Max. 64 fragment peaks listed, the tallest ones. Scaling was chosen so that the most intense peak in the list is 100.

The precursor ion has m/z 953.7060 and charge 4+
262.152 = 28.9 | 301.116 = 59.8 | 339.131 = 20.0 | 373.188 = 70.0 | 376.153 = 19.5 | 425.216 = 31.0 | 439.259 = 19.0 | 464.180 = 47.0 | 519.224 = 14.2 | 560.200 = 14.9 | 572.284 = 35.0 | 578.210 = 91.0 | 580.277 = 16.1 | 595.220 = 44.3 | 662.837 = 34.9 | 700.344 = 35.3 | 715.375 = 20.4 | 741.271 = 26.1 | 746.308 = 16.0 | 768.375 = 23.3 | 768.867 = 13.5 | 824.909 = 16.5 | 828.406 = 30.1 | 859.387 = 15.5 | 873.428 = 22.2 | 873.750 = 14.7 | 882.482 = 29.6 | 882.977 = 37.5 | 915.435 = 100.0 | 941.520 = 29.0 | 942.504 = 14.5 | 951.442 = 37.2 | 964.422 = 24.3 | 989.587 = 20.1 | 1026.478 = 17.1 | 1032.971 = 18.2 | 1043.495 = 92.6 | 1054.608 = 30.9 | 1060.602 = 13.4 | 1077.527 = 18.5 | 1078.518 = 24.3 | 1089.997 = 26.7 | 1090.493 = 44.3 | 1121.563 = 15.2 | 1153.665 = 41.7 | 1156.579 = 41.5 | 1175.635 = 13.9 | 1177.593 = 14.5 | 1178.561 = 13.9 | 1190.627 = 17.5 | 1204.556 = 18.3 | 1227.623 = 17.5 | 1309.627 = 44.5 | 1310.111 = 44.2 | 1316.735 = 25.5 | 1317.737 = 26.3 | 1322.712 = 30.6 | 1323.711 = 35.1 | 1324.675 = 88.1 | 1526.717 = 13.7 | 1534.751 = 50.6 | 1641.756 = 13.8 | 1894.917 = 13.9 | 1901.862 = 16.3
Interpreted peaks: 262.152 (y(2)), 301.116 (b(3)), 376.153 (int(PYD)), 425.216 (y(3)), 464.180 (b(4)), 572.284 (y(4)), 578.210 (int(PYDSD)), 595.220 (b(5)), 662.837 (y(11)^2+), 700.344 (y(5)), 824.909 (b(15)^2+), 828.406 (y(6)), 915.435 (y(7)), 951.442 (y(16)^2+), 1032.971 (y(17)^2+), 1043.495 (y(8)), 1077.527 (b(19)-NH3^2+), 1156.579 (y(9)), 1178.561 (b(21)-NH3^2+), 1227.623 (y(10)), 1324.675 (y(11)), 1526.717 (y(13)), 1641.756 (y(14)), 1901.862 (y(16))
Suggested sequence: DGQYMPVSDKGPLFIVYPYDSDPALQSQQFYSR
Est. probability: 99%
Other possibilities: none
PTMs: none | Chemical formula: C174H251N41O54S | Theoretical neutral mass: 3810.7876 Da | Error: +1.9 ppm | Bond coverage: 18 of 32 | Measured neutral mass: 3810.795 Da

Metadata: The proteins underwent trypsin digestion. Tandem mass spectra were obtained on Q Exactive.